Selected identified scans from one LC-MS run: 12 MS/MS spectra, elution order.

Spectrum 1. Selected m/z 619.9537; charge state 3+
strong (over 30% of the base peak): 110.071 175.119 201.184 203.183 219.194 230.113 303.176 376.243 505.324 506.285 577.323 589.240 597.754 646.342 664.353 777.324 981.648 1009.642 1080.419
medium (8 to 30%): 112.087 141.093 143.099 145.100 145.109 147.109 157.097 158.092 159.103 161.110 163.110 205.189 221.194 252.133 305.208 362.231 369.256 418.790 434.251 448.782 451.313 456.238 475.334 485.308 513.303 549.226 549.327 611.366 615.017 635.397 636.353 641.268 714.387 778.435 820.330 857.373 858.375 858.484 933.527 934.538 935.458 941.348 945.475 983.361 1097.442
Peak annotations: 175.119 y1, 1097.442 y10, 549.226 y10^2, 597.754 y11^2, 641.268 y12^2, 362.231 b1, 506.285 b3, 577.323 b4, 664.353 b5, 158.092 y1-17, 983.361 y9-17, 1080.419 y10-17, 589.240 y11-17^2, 646.342 b5-18, 549.327 a4, 252.133 PPG internal, 112.087 imm R-17
Sequences that fit: {"(+304.21)-GSGASPPGAC(+45.99)C(+45.99)SGVRR": 0.90}

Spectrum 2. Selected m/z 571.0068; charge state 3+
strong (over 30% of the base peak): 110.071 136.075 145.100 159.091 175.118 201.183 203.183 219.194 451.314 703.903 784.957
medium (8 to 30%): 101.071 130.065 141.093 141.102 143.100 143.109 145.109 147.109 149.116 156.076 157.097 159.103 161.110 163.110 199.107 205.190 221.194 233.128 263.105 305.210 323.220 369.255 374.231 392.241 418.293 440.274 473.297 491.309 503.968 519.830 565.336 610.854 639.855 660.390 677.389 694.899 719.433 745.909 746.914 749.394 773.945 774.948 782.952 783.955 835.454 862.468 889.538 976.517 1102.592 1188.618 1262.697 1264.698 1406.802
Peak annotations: 451.314 y1, 610.854 y7^2, 660.390 y8^2, 392.241 b1, 491.309 b2, 677.389 b3, 862.468 b5, 719.433 y3-17, 889.538 y5-17, 473.297 b2-18, 565.336 precursor-17^3, 101.071 imm Q, 159.091 imm W, 305.210 cleaved tag
Sequences that fit: {"(+304.21)-SVWQGIREK(+304.21)": 0.90}

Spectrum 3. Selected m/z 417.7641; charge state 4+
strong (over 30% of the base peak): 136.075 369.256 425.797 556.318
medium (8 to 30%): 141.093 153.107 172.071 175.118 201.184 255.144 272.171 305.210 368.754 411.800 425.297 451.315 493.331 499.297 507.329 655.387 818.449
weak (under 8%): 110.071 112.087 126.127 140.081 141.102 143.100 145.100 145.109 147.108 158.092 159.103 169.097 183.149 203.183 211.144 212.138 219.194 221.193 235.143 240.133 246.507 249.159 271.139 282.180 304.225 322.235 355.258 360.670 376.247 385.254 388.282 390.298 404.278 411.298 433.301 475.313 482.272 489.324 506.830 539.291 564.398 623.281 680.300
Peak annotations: 175.118 y1, 272.171 y2, 385.254 y3, 499.297 y4, 556.318 y5, 655.387 y6, 818.449 y7, 369.256 b1^2, 425.797 b2^2, 507.329 b3^2, 158.092 y1-17, 255.144 y2-17, 482.272 y4-17, 539.291 y5-17, 172.071 GN internal, 183.149 IP-28 internal, 211.144 IP internal, 271.139 VGN internal, 112.087 imm R-17, 136.075 imm Y, 305.210 cleaved tag
Sequences that fit: {"(+304.21)-K(+304.21)LYVGNIPR": 0.99}

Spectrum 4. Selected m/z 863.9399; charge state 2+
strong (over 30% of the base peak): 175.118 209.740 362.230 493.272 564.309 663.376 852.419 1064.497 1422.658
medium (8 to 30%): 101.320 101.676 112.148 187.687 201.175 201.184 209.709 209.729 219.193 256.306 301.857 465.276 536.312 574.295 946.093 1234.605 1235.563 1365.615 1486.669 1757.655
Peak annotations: 175.118 y1, 852.419 y8, 1064.497 y10, 1234.605 y12, 362.230 b1, 493.272 b2, 564.309 b3, 663.376 b4, 574.295 y5-17, 465.276 a2, 536.312 a3
Sequences that fit: {"(+304.21)-GMAVPDSSSPYGVR": 0.90}

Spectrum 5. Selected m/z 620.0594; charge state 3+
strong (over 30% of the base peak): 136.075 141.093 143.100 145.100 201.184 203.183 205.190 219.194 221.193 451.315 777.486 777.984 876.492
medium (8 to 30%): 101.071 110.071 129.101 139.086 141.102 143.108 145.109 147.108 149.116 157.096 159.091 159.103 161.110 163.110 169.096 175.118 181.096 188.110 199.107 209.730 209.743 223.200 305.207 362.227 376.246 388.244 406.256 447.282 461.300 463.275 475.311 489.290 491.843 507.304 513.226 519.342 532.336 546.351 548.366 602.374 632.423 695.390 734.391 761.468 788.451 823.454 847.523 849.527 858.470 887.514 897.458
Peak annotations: 451.315 y1, 491.843 y3^2, 447.282 y6^3, 406.256 b1, 519.342 b2, 632.423 b3, 761.468 b4, 876.492 b5
Sequences that fit: {"(+304.21)-TLLEDVK(+304.21)K(+304.21)": 0.90}

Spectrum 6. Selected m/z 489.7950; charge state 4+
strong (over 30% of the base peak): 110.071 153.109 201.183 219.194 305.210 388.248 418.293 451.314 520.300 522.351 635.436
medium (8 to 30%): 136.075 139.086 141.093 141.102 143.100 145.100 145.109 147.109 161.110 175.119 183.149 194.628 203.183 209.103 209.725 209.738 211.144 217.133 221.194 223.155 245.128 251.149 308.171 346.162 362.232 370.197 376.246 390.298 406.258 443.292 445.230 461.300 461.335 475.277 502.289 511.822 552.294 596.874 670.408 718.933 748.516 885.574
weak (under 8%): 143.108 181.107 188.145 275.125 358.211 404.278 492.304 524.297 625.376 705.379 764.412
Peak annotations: 451.314 y1, 522.351 y2, 635.436 y3, 748.516 y4, 885.574 y5, 443.292 y5^2, 511.822 y6^2, 596.874 y8^2, 670.408 y9^2, 718.933 y10^2, 406.258 b1, 520.300 b2, 502.289 b2-18, 492.304 a2, 308.171 VAH internal, 346.162 AHH internal, 445.230 VAHH internal, 110.071 imm H, 305.210 cleaved tag
Sequences that fit: {"(+304.21)-TNPFVAHHLLAK(+304.21)": 0.99}

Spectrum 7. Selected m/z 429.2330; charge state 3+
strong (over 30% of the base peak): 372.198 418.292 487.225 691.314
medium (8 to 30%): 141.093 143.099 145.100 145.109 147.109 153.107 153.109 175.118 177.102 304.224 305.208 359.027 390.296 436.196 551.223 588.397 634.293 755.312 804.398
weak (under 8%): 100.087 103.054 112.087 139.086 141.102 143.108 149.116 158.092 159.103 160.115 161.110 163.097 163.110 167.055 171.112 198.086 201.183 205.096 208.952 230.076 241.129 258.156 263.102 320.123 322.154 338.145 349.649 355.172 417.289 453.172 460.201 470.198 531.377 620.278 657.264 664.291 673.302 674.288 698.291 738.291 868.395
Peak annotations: 175.118 y1, 322.154 y2, 436.196 y3, 551.223 y4, 698.291 y5, 349.649 y5^2, 755.312 y6, 868.395 y7, 418.292 b1, 531.377 b2, 588.397 b3, 158.092 y1-17, 258.156 y2-64, 372.198 y3-64, 487.225 y4-64, 634.293 y5-64, 691.314 y6-64, 738.291 y6-17, 804.398 y7-64, 390.296 a1, 320.123 GFD internal, 112.087 imm R-17
Sequences that fit: {"(+304.21)-IIGFDNM(+15.99)R": 0.99}

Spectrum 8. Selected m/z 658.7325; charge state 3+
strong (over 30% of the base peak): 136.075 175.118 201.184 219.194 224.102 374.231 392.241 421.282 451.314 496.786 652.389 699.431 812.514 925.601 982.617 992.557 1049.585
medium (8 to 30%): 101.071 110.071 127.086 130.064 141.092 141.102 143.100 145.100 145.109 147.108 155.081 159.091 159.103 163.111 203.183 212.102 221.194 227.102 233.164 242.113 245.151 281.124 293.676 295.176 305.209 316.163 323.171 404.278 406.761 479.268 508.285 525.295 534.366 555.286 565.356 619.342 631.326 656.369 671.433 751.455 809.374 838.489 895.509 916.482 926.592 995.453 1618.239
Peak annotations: 451.314 y1, 565.356 y2, 652.389 y3, 751.455 y4, 838.489 y5, 895.509 y6, 992.557 y7, 496.786 y7^2, 1049.585 y8, 525.295 y8^2, 392.241 b1, 699.431 b4, 812.514 b5, 925.601 b6, 982.617 b7, 671.433 a4, 127.086 GP-28 internal, 155.081 GP internal, 212.102 GPG internal, 224.102 PGS-18 internal, 242.113 PGS internal, 305.209 cleaved tag
Sequences that fit: {"(+304.21)-SPPILLGPGSVSNK(+304.21)": 0.99}

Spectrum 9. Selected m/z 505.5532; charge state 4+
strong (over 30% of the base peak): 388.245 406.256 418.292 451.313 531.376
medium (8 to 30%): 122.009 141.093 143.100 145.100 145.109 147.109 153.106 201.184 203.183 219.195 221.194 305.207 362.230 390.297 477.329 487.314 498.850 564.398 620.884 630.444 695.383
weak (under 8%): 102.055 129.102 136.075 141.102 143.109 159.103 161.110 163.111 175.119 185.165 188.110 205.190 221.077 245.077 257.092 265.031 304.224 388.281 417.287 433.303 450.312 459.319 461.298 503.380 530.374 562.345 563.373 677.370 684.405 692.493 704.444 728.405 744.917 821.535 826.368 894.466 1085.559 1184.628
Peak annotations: 451.313 y1, 564.398 y2, 498.850 y3^2, 563.373 y4^2, 620.884 y5^2, 695.383 y6^2, 744.917 y7^2, 418.292 b1, 531.376 b2, 630.444 b3, 894.466 b5, 728.405 b7^2, 433.303 y1-18, 390.297 a1, 503.380 a2, 245.077 DE internal, 265.031 C(+45.99)D internal, 562.345 EK(+304.21) internal, 677.370 DEK(+304.21) internal, 826.368 C(+45.99)DEK(+304.21) internal, 102.055 imm E, 305.207 cleaved tag
Sequences that fit: {"(+304.21)-IIVC(+45.99)DEK(+304.21)LK(+304.21)": 0.90}

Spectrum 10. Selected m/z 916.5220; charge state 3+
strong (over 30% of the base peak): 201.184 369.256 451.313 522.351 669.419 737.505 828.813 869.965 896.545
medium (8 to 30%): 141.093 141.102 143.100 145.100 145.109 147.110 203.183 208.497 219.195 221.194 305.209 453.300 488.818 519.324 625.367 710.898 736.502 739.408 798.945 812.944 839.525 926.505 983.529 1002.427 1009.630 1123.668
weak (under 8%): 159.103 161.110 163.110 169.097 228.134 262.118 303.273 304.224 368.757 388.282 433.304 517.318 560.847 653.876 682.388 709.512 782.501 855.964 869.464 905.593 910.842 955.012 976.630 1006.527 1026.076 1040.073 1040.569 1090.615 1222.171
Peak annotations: 451.313 y1, 522.351 y2, 669.419 y3, 782.501 y4, 839.525 y5, 896.545 y6, 1009.630 y7, 1123.668 y8, 737.505 b1, 369.256 b1^2, 905.593 b3, 453.300 b3^2, 976.630 b4, 488.818 b4^2, 560.847 b6^2, 625.367 b7^2, 653.876 b8^2, 682.388 b9^2, 710.898 b10^2, 739.408 b11^2, 812.944 b12^2, 869.965 b13^2, 926.505 b14^2, 955.012 b15^2, 983.529 b16^2, 1040.073 b17^2, 433.304 y1-18, 709.512 a1, 910.842 precursor-17^3, 141.102 PA-28 internal, 169.097 PA internal, 228.134 NL internal, 262.118 FN internal, 305.209 cleaved tag, 1040.569 b17^2 isotope
Sequences that fit: {"(+304.21)-K(+304.21)PAAGSEGGGGFNLGGLFAK(+304.21)": 0.99}

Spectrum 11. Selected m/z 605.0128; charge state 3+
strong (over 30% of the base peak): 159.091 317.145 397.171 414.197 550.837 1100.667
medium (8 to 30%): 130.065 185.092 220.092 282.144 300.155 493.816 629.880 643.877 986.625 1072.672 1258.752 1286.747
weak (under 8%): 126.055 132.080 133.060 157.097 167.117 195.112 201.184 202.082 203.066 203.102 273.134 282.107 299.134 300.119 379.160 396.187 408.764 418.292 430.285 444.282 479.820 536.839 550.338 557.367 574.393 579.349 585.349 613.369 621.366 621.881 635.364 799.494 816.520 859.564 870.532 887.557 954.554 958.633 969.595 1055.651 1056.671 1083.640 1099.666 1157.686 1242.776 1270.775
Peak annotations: 133.060 y1, 220.092 y2, 317.145 y3, 414.197 y4, 418.292 b1, 574.393 b2, 816.520 b4, 408.764 b4^2, 887.557 b5, 444.282 b5^2, 986.625 b6, 493.816 b6^2, 1100.667 b7, 550.837 b7^2, 1286.747 b8, 643.877 b8^2, 202.082 y2-18, 203.066 y2-17, 299.134 y3-18, 300.119 y3-17, 396.187 y4-18, 397.171 y4-17, 557.367 b2-17, 799.494 b4-17, 870.532 b5-17, 969.595 b6-17, 1083.640 b7-17, 635.364 b8-17^2, 859.564 a5, 958.633 a6, 1072.672 a7, 1258.752 a8, 157.097 PS-28 internal, 167.117 PP-28 internal, 185.092 PS internal, 195.112 PP internal, 282.144 PPS internal, 300.155 EAV internal, 159.091 imm W
Sequences that fit: {"(+304.21)-IRIEAVNWIPPSN": 0.99}

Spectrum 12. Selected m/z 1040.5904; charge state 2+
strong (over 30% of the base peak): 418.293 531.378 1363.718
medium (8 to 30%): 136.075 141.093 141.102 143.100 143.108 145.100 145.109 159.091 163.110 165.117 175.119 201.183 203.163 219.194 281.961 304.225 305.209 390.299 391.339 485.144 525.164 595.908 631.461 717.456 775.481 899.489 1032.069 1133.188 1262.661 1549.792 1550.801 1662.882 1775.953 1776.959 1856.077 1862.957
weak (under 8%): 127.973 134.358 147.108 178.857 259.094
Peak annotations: 175.119 y1, 775.481 y6, 1262.661 y10, 1363.718 y11, 1549.792 y12, 1662.882 y13, 418.293 b1, 531.378 b2, 717.456 b3, 390.299 a1, 1032.069 precursor-17^2, 159.091 imm W, 305.209 cleaved tag, 1550.801 y12 isotope
Sequences that fit: {"(+304.21)-LLWTTEQEQLFIVR": 0.90}

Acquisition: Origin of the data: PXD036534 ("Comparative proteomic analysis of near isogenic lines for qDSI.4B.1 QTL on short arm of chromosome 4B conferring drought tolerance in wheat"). This one is from Triticum aestivum. Recorded for this sample: strain: near-isogenic line pair qDSI.4B.1-8; material: flag leaf; time: 7 days after anthesis; fraction: 8. Proteins were proteolysed with trypsin. Instrument used: Q Exactive HF.